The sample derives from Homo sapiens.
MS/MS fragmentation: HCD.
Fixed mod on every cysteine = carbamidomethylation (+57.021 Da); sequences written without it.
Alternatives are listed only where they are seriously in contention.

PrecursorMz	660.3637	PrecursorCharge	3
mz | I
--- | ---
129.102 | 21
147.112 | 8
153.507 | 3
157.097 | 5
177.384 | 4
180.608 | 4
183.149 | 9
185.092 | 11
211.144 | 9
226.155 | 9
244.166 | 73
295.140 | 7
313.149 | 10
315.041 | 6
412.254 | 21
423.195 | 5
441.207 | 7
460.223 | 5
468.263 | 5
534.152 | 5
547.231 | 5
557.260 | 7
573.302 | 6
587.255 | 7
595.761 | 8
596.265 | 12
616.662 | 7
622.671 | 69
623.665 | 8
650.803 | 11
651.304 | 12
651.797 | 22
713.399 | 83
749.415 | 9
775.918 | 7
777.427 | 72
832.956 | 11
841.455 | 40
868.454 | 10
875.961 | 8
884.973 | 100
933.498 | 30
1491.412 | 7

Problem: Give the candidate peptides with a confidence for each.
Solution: LPSQGAPQRPLSTFSPAPK
Probability correct: 99%

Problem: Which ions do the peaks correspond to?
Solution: y1 147.112, y2 244.166, y4 412.254, y13++ 713.399, y15++ 777.427, y16++ 841.455, y17++ 884.973, y18++ 933.498, y18+++ 622.671, b2 211.144, b9++ 468.263, b16++ 832.956, b17++ 868.454, y1-H2O 129.102, y2-H2O 226.155, y17-H2O++ 875.961, a2 183.149, int(PS-CO) 157.097, int(PS) 185.092, int(PSQ-H2O) 295.140, int(PSQ) 313.149, int(PSQGA) 441.207